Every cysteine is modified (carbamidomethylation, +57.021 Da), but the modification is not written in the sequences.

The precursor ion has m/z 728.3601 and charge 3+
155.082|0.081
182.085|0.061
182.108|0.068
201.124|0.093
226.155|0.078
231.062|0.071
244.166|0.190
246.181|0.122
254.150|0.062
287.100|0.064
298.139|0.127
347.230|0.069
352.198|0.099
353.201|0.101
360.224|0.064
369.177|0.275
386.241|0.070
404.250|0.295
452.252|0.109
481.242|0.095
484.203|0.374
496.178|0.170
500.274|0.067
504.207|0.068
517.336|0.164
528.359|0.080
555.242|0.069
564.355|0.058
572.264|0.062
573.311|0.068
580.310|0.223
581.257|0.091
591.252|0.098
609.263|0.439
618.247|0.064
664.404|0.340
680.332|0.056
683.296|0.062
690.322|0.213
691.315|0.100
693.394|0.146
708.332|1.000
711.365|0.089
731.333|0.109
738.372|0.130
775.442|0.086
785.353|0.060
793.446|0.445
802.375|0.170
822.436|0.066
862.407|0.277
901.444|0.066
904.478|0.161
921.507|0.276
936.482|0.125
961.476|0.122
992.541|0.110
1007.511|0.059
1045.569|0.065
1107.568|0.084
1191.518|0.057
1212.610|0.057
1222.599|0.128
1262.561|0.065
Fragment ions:
* 246.18 = y2 +VK
* 347.23 = y3 +T
* 404.25 = y4 +G
* 517.34 = y5 +L
* 664.40 = y6 +F
* 793.45 = y7 +E
* 921.51 = y8 +Q
* 992.54 = y9 +A
* 1107.57 = y10 +D
* 1222.60 = y11 +D
* 738.37 = y14++ +PGV
* 496.18 = b4
* 609.26 = b5 +I
* 708.33 = b6 +V
* 862.41 = b8 +PG
* 961.48 = b9 +V
* 481.24 = b9++
* 1191.52 = b11 +DD
* 1262.56 = b12 +A
* 386.24 = y4-H2O
* 775.44 = y7-H2O
* 904.48 = y8-NH3
* 452.25 = y8-H2O++
* 591.25 = b5-H2O
* 690.32 = b6-H2O
* 680.33 = a6
* 155.08 = int. PG
* 201.12 = int. TV
* 231.06 = int. DD
* 254.15 = int. VPG
* 369.18 = int. PGVD
* 484.20 = int. PGVDD
* 555.24 = int. PGVDDA
Ranked matches:
1. EDNHIVPGVDDAQEFLGTVK (99%)
Chemical formula: C95H147N25O34
Calculated mass: 2182.0542 Da
Share of listed intensity explained: 69%
Bond coverage: 14 of 19
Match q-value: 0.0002
Organism: Psylliodes chrysocephalus
Observed mass: 2182.058 Da

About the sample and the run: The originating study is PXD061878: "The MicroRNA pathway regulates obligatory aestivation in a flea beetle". Taxon: Psylliodes chrysocephalus. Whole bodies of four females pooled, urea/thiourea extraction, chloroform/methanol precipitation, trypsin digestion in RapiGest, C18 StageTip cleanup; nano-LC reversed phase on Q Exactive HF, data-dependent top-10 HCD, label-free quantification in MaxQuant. Sample details: material: whole body, adult females (pool of 4). Proteolysis: trypsin. Fragmented using HCD.